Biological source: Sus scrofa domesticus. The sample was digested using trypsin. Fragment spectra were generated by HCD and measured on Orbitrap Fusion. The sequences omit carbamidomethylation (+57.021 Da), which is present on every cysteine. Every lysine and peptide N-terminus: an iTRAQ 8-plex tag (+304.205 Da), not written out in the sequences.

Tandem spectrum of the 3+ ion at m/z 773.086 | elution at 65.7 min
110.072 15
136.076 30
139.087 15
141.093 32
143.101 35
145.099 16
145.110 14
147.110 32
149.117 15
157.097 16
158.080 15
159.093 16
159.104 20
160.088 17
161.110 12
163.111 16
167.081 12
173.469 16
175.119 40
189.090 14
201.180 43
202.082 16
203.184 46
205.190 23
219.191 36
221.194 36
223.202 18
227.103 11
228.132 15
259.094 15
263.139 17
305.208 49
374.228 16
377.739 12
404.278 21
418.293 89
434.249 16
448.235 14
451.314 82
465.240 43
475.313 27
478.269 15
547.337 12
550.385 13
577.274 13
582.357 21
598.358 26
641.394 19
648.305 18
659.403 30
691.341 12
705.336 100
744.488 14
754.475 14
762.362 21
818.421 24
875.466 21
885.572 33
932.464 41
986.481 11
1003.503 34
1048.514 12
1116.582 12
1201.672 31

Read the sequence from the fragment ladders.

Precursor m/z = 773.086, charge = 3+, neutral mass = 2316.236 Da.

y ions in order from the C-terminus, measured from water plus a proton (19.018):
y1 175.119: +156.101 = R
y3 448.235: +273.116 = tentatively C(+57.02) + L/I, or S + W, order unknown
y4 577.274: +129.039 = E
y5 648.305: +71.031 = A
y6 705.336: +57.031 = G
y7 818.421: +113.085 = L/I
y8 932.464: +114.043 = N
y9 1003.503: +71.039 = A
y10 1116.582: +113.079 = L/I
Spacing between the final y ion and MH+: 1200.66 = a gap, not read here

b fragments, read from the N-terminus, starting with one proton (1.007):
b1 418.293: +417.286 = L/I with the terminal +304.21
b2 475.313: +57.020 = G
b4 659.403: +184.090 = tentatively P + S, order unknown
b6 885.572: +226.169 = perhaps L/I + L/I
b? 1201.672: +316.100 = a gap, not read here

Combined: LG{184.090}{226.169}{316.100}LANLGAE{273.116}R. These steps give only the mass of each gap. Any L could be I.

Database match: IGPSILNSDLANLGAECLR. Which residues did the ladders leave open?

184.090: PS, 184.085 by calculation
226.169: IL, 226.168 by calculation
316.100: NSD, 316.102 by calculation
273.116: C[+57.0215]L, 273.115 by calculation
Peptide mass: 2316.241 Da (calculated).

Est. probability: 99%
What each peak is:
- 175.119: y1
- 418.293: b1
- 448.235: y3
- 475.313: b2
- 577.274: y4
- 641.394: b4-H2O
- 648.305: y5
- 659.403: b4
- 705.336: y6
- 754.475: b5-H2O
- 818.421: y7
- 885.572: b6
- 932.464: y8
- 986.481: y9-NH3
- 1003.503: y9
- 1116.582: y10
- 1201.672: b9